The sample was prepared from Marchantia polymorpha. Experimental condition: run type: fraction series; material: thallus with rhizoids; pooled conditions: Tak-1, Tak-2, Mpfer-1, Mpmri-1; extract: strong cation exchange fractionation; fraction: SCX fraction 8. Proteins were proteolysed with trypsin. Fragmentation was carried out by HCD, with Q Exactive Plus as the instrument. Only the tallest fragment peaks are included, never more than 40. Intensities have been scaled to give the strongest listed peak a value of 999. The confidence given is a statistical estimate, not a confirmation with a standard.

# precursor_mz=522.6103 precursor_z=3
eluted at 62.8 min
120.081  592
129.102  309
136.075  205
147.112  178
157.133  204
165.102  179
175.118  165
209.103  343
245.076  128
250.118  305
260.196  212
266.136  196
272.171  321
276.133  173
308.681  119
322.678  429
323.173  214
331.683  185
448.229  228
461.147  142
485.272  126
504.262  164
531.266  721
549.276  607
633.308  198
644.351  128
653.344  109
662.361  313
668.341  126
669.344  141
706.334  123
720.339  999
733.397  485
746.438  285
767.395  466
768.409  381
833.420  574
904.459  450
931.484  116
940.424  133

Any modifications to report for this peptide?
No.

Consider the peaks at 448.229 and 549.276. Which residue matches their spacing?
Observed difference: 101.047. Matching residue: threonine (T). Residue mass: 101.048.

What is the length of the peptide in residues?
It has 15 residues.

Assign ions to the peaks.
147.112 (y1) | 260.196 (y2) | 504.262 (y4) | 633.308 (y5) | 720.339 (y6) | 833.420 (y7) | 904.459 (y8) | 209.103 (b2) | 448.229 (b5) | 549.276 (b6) | 662.361 (b7) | 331.683 (b7++) | 733.397 (b8) | 129.102 (y1-H2O) | 531.266 (b6-H2O) | 266.136 (b6-H2O++) | 644.351 (b7-H2O) | 322.678 (b7-H2O++) | 245.076 (int. ED) | 461.147 (int. SEDE)

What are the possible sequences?
HAPAATLALSEDELK
P(correct): 99%
Next best: n/a